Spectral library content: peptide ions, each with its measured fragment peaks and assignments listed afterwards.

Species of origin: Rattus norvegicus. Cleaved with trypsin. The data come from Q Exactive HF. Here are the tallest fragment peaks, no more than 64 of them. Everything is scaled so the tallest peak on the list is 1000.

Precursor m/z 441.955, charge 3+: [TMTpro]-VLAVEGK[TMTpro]
(119.049,23); (120.081,68); (136.076,483); (141.066,25); (143.118,30) int AV-CO; (157.134,117) int LA-CO;
(169.061,46); (171.113,12) int AV; (176.107,17); (185.128,24) int LA; (193.097,21); (194.648,63);
(201.123,37) int VE-CO; (221.092,10); (221.128,25); (226.164,118) y1++; (229.118,27) int VE; (230.170,57);
(231.113,24); (233.180,21); (249.123,23); (275.176,19); (288.134,44); (303.170,15);
(305.214,145) intact tag; (306.145,14); (322.140,19); (376.288,87) a1; (388.288,36); (393.177,15);
(403.280,14); (404.283,311) b1; (450.317,11); (451.320,236) y1; (489.372,24) a2; (507.339,33);
(508.341,805) y2; (516.361,22); (517.367,568) b2; (560.409,66) a3; (587.401,42); (588.404,1000) b3;
(619.374,121) y3-H2O; (636.381,12); (637.384,281) y3; (659.478,31) a4; (671.405,70); (687.473,188) b4;
(736.453,22) y4; (891.489,13); (1121.681,11); (1139.691,13)
Confidence: 99%

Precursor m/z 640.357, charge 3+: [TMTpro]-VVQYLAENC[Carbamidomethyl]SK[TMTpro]
(110.071,189); (120.081,169); (136.076,602) imm(Y); (159.092,30); (173.092,28) int AE-CO; (175.119,29);
(185.129,25) int LA; (185.165,25); (201.087,57) int AE; (226.082,40); (228.135,26) int VQ; (230.170,104);
(232.177,31); (233.180,43); (275.081,25) int NC[Carbamidomethyl]; (290.131,43); (305.215,141) intact tag; (323.225,95);
(376.288,56) a1; (388.289,87); (404.283,220) b1; (418.299,29); (434.257,71); (440.283,46);
(450.318,31); (451.320,529) y1; (454.282,26); (503.352,259) b2; (520.378,26); (533.325,25);
(538.352,350) y2; (550.389,43); (564.404,53); (565.364,38); (581.326,43); (603.416,41) a3;
(630.408,52); (631.411,1000) b3; (698.384,234) y3; (698.459,25); (729.397,52); (766.479,107) a4;
(793.471,52); (794.474,917) b4; (795.400,61) y4-NH3; (812.425,160) y4; (828.467,55); (845.532,36);
(907.558,179) b5; (924.443,60) y5-NH3; (941.469,73) y5; (978.595,95) b6; (995.479,52) y6-NH3; (1012.507,86) y6;
(1049.613,32); (1077.707,68); (1106.636,36); (1118.640,230); (1120.636,40); (1122.651,348);
(1165.740,60); (1278.776,470); (1293.767,54); (1381.709,27) b9
Confidence: 99%

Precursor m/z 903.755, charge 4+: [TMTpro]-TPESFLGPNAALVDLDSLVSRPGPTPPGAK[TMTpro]
(120.081,149) imm(F); (136.076,62); (159.092,76); (212.103,81) int PN; (230.170,71); (276.167,157);
(305.215,62) intact tag; (323.225,145); (406.262,117) b1; (451.320,146) y1; (452.283,79); (548.373,319);
(565.367,73); (662.416,57); (676.432,69) y4; (680.394,80); (701.377,69) b4-H2O; (719.391,82) b4;
(738.413,88); (763.464,126); (773.484,255) y5; (795.421,77); (837.479,103); (848.447,76) b5-H2O;
(894.500,247); (909.464,59); (979.542,333) b6; (1007.586,225); (1036.564,281) b7; (1097.612,78);
(1125.658,158) y9; (1135.644,151); (1248.730,184); (1281.760,58) y10; (1318.697,478) b10; (1323.704,60);
(1347.799,61); (1368.792,152) y11; (1389.733,108) b11; (1467.861,199) y12; (1580.947,66) y13; (1645.950,89);
(1649.965,165) y14-H2O; (1667.977,263) y14; (1783.004,225) y15; (1806.081,1000); (1896.088,179) y16; (1936.027,72);
(2011.116,422) y17; (2049.107,106); (2110.184,355) y18; (2223.269,191) y19; (2294.309,124) y20; (2403.258,99);
(2474.294,174); (2487.347,92) b21; (2553.351,59); (2593.367,81); (2596.357,161); (2621.365,175);
(2644.479,59); (2709.439,71); (2756.434,61); (2784.427,130)
Confidence: 99%

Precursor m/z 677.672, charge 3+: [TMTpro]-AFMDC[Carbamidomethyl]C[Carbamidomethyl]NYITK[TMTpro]
(110.071,532); (116.017,45); (120.081,125) imm(F); (136.076,476) imm(Y); (139.050,45); (159.092,78);
(169.097,40); (169.134,52); (175.119,60); (178.065,38); (195.088,42); (230.059,36);
(230.170,173); (233.180,58); (240.134,44); (247.075,66) int MD; (249.160,38); (250.120,53);
(275.081,88) int C[Carbamidomethyl]N; (276.065,58) int DC[Carbamidomethyl]; (305.215,158) intact tag; (323.225,182); (348.257,39) a1; (376.252,266) b1;
(388.289,79); (393.123,48); (394.144,34) int FMD; (440.283,151); (451.320,664) y1; (495.325,48) a2;
(523.321,624) b2; (548.374,48); (551.365,58); (552.368,1000) y2; (562.353,39); (564.332,123);
(564.404,44); (579.314,52); (580.362,40); (621.426,92); (622.390,190); (626.365,47) a3;
(649.422,70); (654.362,506) b3; (659.406,179); (665.453,384) y3; (736.454,140); (759.449,132);
(769.388,787) b4; (786.415,65); (828.516,80) y4; (831.492,36); (838.409,121); (901.423,101) a5;
(929.419,266) b5; (932.579,52); (998.441,106); (1061.455,48) a6; (1089.450,94) b6; (1175.500,46) a7;
(1203.492,193) b7; (1366.557,158) b8; (1409.800,102); (1522.883,125)
Confidence: 99%

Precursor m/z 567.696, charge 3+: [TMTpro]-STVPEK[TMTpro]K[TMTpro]
(110.071,104); (120.081,18); (175.119,26); (179.170,15); (230.170,100); (233.180,38);
(246.156,14); (305.214,74) intact tag; (323.225,117); (388.288,26); (392.247,45) b1; (434.257,15);
(440.282,13); (451.320,109) y1; (493.294,89) b2; (564.367,46) a3; (574.352,24) b3-H2O; (592.363,139) b3;
(722.484,17); (727.499,31); (797.471,15); (818.456,34) b5; (880.556,23); (883.623,29) y2;
(948.516,14); (948.582,50); (949.582,111); (952.592,49); (953.595,237); (1032.559,16);
(1052.661,14); (1071.510,13); (1089.626,14); (1094.639,29); (1109.718,309) y4; (1149.699,13);
(1153.712,23); (1208.787,30) y5; (1235.727,25); (1240.744,32); (1250.760,20) b6; (1307.762,24);
(1309.835,25) y6; (1315.787,71); (1362.780,22); (1370.808,49); (1378.797,295); (1384.822,22);
(1386.824,125); (1388.827,107); (1389.833,330); (1396.866,55); (1406.798,13); (1408.798,17);
(1416.823,45); (1468.903,27); (1471.912,60); (1522.921,22); (1527.933,69); (1539.935,445);
(1544.951,1000); (1567.933,26); (1571.943,15); (1701.073,617) precursor
Confidence: 99%